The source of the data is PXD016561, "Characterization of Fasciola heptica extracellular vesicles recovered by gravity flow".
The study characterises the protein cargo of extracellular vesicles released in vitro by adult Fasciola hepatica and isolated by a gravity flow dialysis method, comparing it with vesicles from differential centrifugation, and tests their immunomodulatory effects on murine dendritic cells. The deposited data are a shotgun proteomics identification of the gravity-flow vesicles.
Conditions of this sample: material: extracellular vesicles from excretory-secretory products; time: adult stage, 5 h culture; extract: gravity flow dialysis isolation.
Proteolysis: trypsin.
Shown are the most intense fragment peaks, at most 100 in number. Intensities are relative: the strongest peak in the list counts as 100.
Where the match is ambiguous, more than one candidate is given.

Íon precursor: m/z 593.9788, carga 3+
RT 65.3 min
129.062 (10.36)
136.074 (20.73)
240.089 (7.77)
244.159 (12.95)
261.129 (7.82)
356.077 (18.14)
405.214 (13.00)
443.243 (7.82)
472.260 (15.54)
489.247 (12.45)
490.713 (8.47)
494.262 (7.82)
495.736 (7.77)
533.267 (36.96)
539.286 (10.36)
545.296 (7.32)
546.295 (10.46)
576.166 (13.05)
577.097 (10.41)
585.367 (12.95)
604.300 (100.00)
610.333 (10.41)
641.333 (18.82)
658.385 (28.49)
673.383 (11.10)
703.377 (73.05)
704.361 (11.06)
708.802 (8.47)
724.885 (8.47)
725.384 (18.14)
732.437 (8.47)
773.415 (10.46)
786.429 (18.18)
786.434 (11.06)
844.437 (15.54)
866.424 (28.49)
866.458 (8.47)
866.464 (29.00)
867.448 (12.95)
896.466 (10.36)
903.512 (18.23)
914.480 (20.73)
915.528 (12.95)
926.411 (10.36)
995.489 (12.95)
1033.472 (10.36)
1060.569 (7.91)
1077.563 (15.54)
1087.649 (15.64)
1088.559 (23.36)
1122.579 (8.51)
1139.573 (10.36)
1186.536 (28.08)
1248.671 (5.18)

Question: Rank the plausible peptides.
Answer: SKSELIQQYVAQTER [high]

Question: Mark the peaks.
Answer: immonium Y = 136.07; y3 = 405.21; y8-NH3++ = 489.25; y4 = 533.27; b9++ = 539.29; b5 = 545.30; y5 = 604.30; b6 = 658.39; y6 = 703.38; b7 = 786.43; y7 = 866.42; b8-H2O = 896.47; b8 = 914.48; b9 = 1077.56